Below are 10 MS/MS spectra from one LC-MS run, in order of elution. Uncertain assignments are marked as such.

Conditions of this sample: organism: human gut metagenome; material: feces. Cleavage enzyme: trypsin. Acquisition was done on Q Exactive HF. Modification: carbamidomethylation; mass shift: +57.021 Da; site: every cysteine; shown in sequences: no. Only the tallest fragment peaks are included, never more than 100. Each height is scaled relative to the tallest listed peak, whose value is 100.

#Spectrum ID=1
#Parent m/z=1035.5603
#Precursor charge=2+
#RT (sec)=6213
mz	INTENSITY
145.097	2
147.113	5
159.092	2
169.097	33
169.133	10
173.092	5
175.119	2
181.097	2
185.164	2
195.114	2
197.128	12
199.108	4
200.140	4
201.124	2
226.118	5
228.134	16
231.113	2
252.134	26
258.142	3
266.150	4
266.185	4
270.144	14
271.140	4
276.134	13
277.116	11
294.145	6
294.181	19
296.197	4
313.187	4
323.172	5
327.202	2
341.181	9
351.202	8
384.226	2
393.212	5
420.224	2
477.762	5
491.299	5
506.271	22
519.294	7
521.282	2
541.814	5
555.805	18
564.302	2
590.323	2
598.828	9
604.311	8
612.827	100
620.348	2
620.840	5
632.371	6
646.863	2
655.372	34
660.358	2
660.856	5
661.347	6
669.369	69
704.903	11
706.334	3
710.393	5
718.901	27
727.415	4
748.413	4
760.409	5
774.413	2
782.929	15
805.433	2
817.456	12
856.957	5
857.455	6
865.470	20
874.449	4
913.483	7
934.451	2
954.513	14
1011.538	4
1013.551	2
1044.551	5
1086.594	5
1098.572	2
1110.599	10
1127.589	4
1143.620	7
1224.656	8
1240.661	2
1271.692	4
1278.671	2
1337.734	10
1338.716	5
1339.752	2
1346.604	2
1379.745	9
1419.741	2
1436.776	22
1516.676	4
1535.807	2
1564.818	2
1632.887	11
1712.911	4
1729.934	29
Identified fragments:
y2+: 294.15
y3+: 393.21
y5+: 620.35
y8+: 913.48
y10+: 1098.57
y13+: 1379.75
y14+: 1436.78
y15+: 1535.81
y16+: 1632.89
y17+: 1729.93
y17++: 865.47
b2+: 173.09
b3+: 270.14
b4+: 341.18
b17+: 1564.82
b17++: 782.93
y2-H2O+: 276.13
y2-NH3+: 277.12
y14-NH3+: 1419.74
y17-NH3+: 1712.91
y17-NH3++: 856.96
b3-H2O+: 252.13
b4-H2O+: 323.17
b5-H2O+: 420.22
b17-NH3++: 774.41
a2+: 145.10
a4+: 313.19
internal GPA: 226.12
internal PAP: 266.15
internal GVN: 271.14
internal PPV: 294.18
internal VNI: 327.20
internal PPVG: 351.20
internal GVNI: 384.23
internal PAPPVG: 519.29
y17-NH3++ isotope: 857.46
Sequence: ATPAPPVGPALGQHGVNIVQF (confident)
Cleavages seen: 13 of 20 | Residues the ladder does not order: A1-T2, P9-L11, G12-Q13, H14-V16, Q20-F21

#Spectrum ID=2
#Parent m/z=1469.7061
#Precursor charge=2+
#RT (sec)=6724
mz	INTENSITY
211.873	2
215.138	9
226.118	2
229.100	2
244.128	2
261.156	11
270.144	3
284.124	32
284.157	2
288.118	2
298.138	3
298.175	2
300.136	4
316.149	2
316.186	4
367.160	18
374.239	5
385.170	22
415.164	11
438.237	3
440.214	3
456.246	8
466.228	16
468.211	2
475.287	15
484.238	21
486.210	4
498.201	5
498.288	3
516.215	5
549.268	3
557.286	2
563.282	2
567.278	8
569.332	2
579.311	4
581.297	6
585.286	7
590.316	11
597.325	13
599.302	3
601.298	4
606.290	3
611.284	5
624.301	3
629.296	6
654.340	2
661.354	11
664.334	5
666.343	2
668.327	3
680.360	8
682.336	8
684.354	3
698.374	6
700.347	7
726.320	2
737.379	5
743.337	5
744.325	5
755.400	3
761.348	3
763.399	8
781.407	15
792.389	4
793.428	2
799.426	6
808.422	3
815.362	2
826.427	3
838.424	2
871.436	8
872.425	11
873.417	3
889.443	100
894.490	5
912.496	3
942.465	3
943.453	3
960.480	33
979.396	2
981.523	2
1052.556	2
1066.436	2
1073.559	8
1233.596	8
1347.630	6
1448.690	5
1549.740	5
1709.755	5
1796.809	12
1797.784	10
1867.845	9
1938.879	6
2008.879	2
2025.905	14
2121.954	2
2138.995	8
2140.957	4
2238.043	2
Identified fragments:
y2+: 261.16
y3+: 374.24
y4+: 475.29
y5+: 590.32
y6+: 661.35
y7+: 792.39
y8+: 889.44
y9+: 960.48
y10+: 1073.56
y11+: 1233.60
y12+: 1347.63
y13+: 1448.69
y14+: 1549.74
y15+: 1709.76
y16+: 1796.81
y17+: 1867.85
y18+: 1938.88
y19+: 2025.91
y20+: 2139.00
y21+: 2238.04
b2+: 215.14
b3+: 316.19
b6+: 599.30
b7+: 700.35
b8+: 799.43
b9+: 912.50
y2-NH3+: 244.13
y8-H2O+: 871.44
y8-NH3+: 872.43
y9-H2O+: 942.47
y9-NH3+: 943.45
y19-NH3+: 2008.88
y20-NH3+: 2121.95
b3-H2O+: 298.18
b6-H2O+: 581.30
b7-H2O+: 682.34
b8-H2O+: 781.41
b9-H2O+: 894.49
b10-H2O+: 981.52
b11-H2O+: 1052.56
internal PM: 229.10
internal TPA: 270.14
internal PAD: 284.12
internal ADT: 288.12
internal DTV-H2O: 298.14
internal APM: 300.14
internal DTV: 316.15
internal TPAD: 385.17
internal PMAD: 415.16
internal PADTV: 484.24
internal PMADT: 516.22
internal PADTVI: 597.33
internal PMADTL: 629.30
Sequence: TLTPADTVISAASCTTNCLAPMADTLNK isolated at M+1 (confident)
Cleavages seen: 23 of 27 | Residues the ladder does not order: T1-L2, P4-D6, N27-K28

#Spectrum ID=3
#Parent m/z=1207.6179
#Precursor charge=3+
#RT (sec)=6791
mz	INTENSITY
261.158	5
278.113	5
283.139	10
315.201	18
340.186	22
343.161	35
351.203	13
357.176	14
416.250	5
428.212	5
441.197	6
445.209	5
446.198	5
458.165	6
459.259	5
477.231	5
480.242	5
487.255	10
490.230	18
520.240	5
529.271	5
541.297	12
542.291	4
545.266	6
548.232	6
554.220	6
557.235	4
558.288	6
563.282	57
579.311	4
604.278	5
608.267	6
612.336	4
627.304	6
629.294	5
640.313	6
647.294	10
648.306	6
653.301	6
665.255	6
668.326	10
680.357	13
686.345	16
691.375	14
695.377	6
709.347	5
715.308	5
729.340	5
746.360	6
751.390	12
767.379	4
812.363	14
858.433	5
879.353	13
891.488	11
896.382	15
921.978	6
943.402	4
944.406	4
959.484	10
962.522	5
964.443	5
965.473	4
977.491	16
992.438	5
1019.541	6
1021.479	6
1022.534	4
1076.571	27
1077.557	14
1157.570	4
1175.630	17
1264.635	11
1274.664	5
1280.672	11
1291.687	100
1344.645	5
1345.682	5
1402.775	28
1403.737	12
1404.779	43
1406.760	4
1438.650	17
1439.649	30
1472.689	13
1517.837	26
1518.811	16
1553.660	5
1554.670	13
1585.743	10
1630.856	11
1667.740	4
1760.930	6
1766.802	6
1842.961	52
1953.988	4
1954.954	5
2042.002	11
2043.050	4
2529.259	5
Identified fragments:
y3+: 351.20
y5+: 563.28
y6+: 691.38
y8+: 891.49
y9+: 962.52
y10+: 1019.54
y11+: 1076.57
y12+: 1175.63
y15+: 1402.78
y17+: 1630.86
y19+: 1842.96
y19++: 921.98
y25++: 1264.64
b11+: 1021.48
y5-H2O+: 545.27
y12-H2O++: 579.31
y20-NH3+: 1953.99
y20-NH3++: 977.49
b4-NH3+: 445.21
internal YGG: 278.11
internal PEL: 340.19
internal IDGG: 343.16
internal PDID: 441.20
internal PELF: 487.26
internal PELFA: 558.29
internal PELFAQ: 686.35
Sequence: IQYGGSVSAASAPELFAQPDIDGGLVGGASLKPDFGK isolated at M+1 (fairly confident)
Cleavages seen: 13 of 36 | Residues the ladder does not order: I1-S11, P13-Q18, P19-D20, I21-D22, G23-L25, S30-L31, P33-D34, F35-K37

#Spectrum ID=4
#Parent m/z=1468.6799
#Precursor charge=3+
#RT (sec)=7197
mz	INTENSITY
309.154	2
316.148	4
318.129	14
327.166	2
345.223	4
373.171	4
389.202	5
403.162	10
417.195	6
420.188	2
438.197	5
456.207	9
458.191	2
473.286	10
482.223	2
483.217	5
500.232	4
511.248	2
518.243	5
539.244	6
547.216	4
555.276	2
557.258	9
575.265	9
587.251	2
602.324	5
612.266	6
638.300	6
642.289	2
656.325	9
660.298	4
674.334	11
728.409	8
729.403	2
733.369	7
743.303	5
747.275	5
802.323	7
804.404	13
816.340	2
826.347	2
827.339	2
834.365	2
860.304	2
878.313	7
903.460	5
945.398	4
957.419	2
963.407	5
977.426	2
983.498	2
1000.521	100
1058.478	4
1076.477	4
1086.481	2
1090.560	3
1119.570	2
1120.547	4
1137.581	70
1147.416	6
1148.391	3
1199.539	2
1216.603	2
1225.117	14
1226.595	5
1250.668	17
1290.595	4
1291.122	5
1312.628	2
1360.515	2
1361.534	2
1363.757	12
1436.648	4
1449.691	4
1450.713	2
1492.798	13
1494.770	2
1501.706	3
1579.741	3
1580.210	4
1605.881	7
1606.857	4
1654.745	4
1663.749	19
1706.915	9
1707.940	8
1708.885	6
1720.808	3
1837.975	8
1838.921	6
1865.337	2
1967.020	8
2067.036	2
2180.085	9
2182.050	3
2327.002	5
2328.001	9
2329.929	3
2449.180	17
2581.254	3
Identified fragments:
y3+: 345.22
y4+: 473.29
y5+: 602.32
y6+: 733.37
y7+: 804.40
y8+: 903.46
y9+: 1000.52
y10+: 1137.58
y11+: 1250.67
y12+: 1363.76
y13+: 1492.80
y14+: 1605.88
y15+: 1706.92
y16+: 1837.98
y17+: 1967.02
y19+: 2180.09
y19++: 1090.56
y22+: 2449.18
y22++: 1225.12
y28++: 1579.74
y30++: 1663.75
b3+: 318.13
b4+: 417.20
b5+: 518.24
b6+: 575.27
b7+: 674.33
b8+: 834.37
b9+: 963.41
b10+: 1076.48
y9-NH3+: 983.50
y10-H2O+: 1119.57
y10-NH3+: 1120.55
y22-NH3++: 1216.60
y30-H2O++: 1654.75
b5-H2O+: 500.23
b6-H2O+: 557.26
b7-H2O+: 656.33
b8-H2O+: 816.34
b9-H2O+: 945.40
b10-H2O+: 1058.48
b12-H2O+: 1226.60
a4+: 389.20
internal TDV: 316.15
internal PAGT: 327.17
internal DVTG: 373.17
internal CEL: 403.16
internal PAGTE: 456.21
internal DNVE: 458.19
internal PGDNV: 483.22
internal PAGTEM: 587.25
internal PGDNVE: 612.27
Sequence: TTDVTGVCELPAGTEMCMPGDNVEMTIELIHPVAMEQGLR isolated at M+2 (confident)
Cleavages seen: 26 of 39 | Residues the ladder does not order: T1-D3, P11-A12, G13-M18, P19-D21, N22-V23, G38-R40

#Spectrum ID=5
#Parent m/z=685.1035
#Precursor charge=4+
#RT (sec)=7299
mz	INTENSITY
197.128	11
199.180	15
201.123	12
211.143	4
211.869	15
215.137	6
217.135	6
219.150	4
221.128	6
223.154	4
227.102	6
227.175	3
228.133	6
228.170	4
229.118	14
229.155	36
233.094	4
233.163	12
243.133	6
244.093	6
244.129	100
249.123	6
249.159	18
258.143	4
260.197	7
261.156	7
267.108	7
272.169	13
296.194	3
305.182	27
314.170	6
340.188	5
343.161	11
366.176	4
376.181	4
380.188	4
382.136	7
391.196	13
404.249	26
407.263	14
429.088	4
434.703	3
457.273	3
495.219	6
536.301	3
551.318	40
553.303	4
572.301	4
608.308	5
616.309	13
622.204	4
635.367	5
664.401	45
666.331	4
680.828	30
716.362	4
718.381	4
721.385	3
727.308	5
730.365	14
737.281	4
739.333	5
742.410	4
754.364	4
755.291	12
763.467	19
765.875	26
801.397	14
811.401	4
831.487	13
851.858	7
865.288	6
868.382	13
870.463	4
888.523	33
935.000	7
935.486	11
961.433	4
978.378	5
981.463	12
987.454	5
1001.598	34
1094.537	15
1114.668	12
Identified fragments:
y3+: 305.18
y4+: 404.25
y5+: 551.32
y6+: 664.40
y7+: 763.47
b2+: 229.12
b17++: 987.45
a2+: 201.12
internal VGT: 258.14
Sequence: VEEAYYFLREVAM(ox)NGQGVLFVGTK isolated at M+1 (fairly confident)
Cleavages seen: 6 of 23 | Residues the ladder does not order: V1-E2, E3-G17, G22-K24

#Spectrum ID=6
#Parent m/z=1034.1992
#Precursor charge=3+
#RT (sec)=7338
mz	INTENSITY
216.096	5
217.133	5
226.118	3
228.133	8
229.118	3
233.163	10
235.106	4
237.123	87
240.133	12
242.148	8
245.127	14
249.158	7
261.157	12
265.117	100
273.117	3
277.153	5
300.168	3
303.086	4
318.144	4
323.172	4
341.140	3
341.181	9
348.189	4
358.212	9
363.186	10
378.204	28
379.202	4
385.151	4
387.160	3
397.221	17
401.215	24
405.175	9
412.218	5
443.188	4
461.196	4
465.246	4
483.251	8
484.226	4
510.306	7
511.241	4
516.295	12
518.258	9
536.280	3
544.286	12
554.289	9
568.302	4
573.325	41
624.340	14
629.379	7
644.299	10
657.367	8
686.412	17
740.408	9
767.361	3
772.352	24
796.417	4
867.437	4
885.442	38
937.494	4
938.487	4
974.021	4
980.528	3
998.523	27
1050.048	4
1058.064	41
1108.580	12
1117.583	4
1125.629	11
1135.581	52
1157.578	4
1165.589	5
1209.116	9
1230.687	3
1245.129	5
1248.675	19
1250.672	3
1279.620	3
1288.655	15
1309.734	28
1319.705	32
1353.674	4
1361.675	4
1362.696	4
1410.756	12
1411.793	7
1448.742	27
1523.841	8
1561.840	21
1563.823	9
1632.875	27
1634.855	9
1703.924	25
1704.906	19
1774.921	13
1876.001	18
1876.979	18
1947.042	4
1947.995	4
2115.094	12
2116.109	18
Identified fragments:
y3+: 401.22
y5+: 644.30
y6+: 772.35
y7+: 885.44
y8+: 998.52
y9+: 1135.58
y9++: 568.30
y10+: 1248.68
y11+: 1319.71
y12+: 1448.74
y13+: 1561.84
y14+: 1632.88
y15+: 1703.92
y16+: 1774.92
y17+: 1876.00
y17++: 938.49
y18+: 1947.04
y18++: 974.02
y20+: 2115.09
y20++: 1058.06
y21++: 1108.58
y22++: 1165.59
y23++: 1209.12
y26++: 1361.68
b2+: 265.12
b3+: 378.20
y7-H2O+: 867.44
y8-H2O+: 980.53
y9-H2O+: 1117.58
y25-NH3++: 1279.62
b20-NH3+: 1948.00
a2+: 237.12
internal NT: 216.10
internal IF-CO: 233.16
internal FS: 235.11
internal PAA: 240.13
internal IQ: 242.15
internal YI-CO: 249.16
internal IF: 261.16
internal ASN: 273.12
internal YI: 277.15
internal TPAA: 341.18
internal IFS: 348.19
internal PAATA: 412.22
y20+ isotope: 2116.11
Sequence: TYIFSASNTPAATAAALEALHIIQNEPER isolated at M+1 (confident)
Cleavages seen: 21 of 28 | Residues the ladder does not order: T1-Y2, F4-A6, P10-A11, N25-E26, P27-R29

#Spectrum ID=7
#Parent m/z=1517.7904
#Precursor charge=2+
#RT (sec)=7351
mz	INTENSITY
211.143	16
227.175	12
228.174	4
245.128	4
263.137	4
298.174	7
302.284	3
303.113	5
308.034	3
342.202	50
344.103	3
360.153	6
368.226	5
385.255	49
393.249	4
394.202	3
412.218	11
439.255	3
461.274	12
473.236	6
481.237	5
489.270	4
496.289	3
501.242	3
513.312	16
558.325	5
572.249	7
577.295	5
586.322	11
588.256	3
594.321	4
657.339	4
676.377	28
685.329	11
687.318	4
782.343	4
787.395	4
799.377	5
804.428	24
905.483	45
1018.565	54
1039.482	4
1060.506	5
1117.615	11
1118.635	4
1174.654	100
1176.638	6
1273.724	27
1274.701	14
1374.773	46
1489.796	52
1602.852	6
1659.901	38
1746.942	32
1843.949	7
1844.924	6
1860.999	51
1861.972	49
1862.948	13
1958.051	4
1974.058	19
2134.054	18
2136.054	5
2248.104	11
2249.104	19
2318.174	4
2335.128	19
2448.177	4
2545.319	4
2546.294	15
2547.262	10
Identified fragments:
y3+: 385.26
y4+: 513.31
y5+: 676.38
y6+: 804.43
y7+: 905.48
y8+: 1018.57
y10+: 1174.65
y11+: 1273.72
y12+: 1374.77
y13+: 1489.80
y15+: 1659.90
y16+: 1746.94
y17+: 1861.00
y18+: 1974.06
y23+: 2545.32
b2+: 227.18
b3+: 342.20
b4+: 489.27
b5+: 586.32
b9+: 1060.51
y3-NH3+: 368.23
y4-NH3+: 496.29
y17-NH3+: 1843.95
a4+: 461.27
a5+: 558.33
internal PL: 211.14
internal FP: 245.13
internal PLS: 298.17
internal DFP: 360.15
internal PLSN: 412.22
internal IDFP: 473.24
internal PLSNC: 572.25
internal PLSNCI: 685.33
Sequence: IIDFPLSNCINSGIDTVGVLTQYQPLR isolated at M+1 (confident)
Cleavages seen: 18 of 26 | Residues the ladder does not order: L6-C9, G13-I14, G18-V19, P25-R27

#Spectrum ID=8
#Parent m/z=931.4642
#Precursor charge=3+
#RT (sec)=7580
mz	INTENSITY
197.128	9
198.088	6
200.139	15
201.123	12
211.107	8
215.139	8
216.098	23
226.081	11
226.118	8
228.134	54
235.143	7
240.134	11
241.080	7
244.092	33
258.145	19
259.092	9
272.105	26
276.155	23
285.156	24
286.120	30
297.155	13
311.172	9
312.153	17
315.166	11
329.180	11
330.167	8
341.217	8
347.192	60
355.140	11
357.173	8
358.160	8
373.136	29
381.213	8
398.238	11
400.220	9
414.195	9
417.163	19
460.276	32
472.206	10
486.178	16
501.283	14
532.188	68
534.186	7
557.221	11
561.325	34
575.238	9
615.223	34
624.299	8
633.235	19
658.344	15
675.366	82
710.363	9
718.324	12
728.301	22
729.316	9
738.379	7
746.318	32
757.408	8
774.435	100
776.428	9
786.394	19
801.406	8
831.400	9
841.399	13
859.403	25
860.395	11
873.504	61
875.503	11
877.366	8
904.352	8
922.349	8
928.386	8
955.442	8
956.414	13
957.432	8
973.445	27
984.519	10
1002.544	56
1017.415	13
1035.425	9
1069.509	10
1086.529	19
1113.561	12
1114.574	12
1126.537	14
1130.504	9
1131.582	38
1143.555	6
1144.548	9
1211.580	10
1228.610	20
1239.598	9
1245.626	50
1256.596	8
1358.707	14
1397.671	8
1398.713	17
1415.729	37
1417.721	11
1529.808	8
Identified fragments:
y10+: 1131.58
y11+: 1245.63
y12+: 1358.71
y13+: 1415.73
b9+: 922.35
b10+: 1035.43
y10-H2O+: 1113.56
y10-NH3+: 1114.57
y11-NH3+: 1228.61
y13-NH3+: 1398.71
b3-H2O+: 272.11
b6-H2O+: 557.22
b10-H2O+: 1017.42
b11-H2O+: 1130.50
Sequence: ASMPGMMDTILN(deam)LGLNDEVVEGLSRK isolated at M+1 (tentative); ASMPGMMDTILNLGLNDEVVEGLSRK isolated at M+2 (doubtful)
A deamidated peptide is hard to tell from a heavier isotope of the unmodified one.

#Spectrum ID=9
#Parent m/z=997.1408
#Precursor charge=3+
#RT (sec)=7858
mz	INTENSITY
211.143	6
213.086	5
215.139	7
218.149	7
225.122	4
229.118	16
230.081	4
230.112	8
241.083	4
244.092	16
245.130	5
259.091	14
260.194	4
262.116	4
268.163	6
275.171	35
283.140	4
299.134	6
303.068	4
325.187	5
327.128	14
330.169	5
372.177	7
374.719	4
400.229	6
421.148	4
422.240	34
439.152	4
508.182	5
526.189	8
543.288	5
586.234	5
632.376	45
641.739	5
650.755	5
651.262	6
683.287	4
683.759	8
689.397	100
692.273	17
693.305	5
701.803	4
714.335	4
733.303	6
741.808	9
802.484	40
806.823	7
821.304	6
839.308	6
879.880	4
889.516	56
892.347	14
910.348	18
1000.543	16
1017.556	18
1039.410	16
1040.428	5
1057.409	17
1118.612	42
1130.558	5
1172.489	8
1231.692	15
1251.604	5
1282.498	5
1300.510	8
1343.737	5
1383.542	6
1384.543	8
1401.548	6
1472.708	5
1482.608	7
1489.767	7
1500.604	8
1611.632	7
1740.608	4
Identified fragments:
y2+: 218.15
y3+: 275.17
y4+: 422.24
y5++: 268.16
y6+: 632.38
y7+: 689.40
y8+: 802.48
y9+: 889.52
y10+: 1017.56
y11+: 1118.61
y12+: 1231.69
y14+: 1489.77
b4+: 439.15
b5+: 526.19
b8+: 839.31
b9+: 910.35
b10+: 1057.41
b11++: 586.23
b12+: 1300.51
b12++: 650.76
b13+: 1401.55
b14+: 1500.60
y10-NH3+: 1000.54
y13-NH3+: 1343.74
b4-H2O+: 421.15
b5-H2O+: 508.18
b7-H2O+: 692.27
b8-H2O+: 821.30
b9-H2O+: 892.35
b10-H2O+: 1039.41
b12-H2O+: 1282.50
b13-H2O+: 1383.54
b13-NH3+: 1384.54
b14-H2O+: 1482.61
b14-H2O++: 741.81
b15-H2O+: 1611.63
b15-NH3++: 806.82
internal PL: 211.14
internal LT: 215.14
internal VE: 229.12
internal TQ: 230.11
internal EE-H2O: 241.08
internal NE: 244.09
internal EE: 259.09
internal FN: 262.12
internal EEL: 372.18
b12++ isotope: 651.26
Sequence: EN(deam)GHSPSEAFNETVEELTQSLGPLFGAK (leaning)

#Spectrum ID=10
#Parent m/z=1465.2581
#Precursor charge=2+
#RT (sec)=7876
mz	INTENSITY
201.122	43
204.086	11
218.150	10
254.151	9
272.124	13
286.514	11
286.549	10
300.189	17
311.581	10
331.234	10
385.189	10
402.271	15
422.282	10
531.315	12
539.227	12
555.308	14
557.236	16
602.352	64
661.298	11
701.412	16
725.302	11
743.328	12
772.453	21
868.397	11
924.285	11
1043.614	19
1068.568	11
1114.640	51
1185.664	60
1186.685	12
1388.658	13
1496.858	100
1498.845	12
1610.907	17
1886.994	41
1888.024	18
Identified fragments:
y2+: 218.15
y3+: 331.23
y4+: 402.27
y5+: 531.32
y6+: 602.35
y7+: 701.41
y8+: 772.45
y11+: 1043.61
y12+: 1114.64
y13+: 1185.66
y16+: 1496.86
y17+: 1610.91
y19+: 1886.99
b2+: 201.12
b3+: 300.19
b8-H2O+: 868.40
internal AEA: 272.12
internal PMGV: 385.19
internal PMGVFE: 661.30
Sequence: TVVWN(deam)GPMGVFENPTLAAGTLAVAEALAK isolated at M+1 (fairly confident)
Cleavages seen: 15 of 28 | Residues the ladder does not order: T1-V2, W4-V10, F11-E12, P14-L16, G19-L21, A28-K29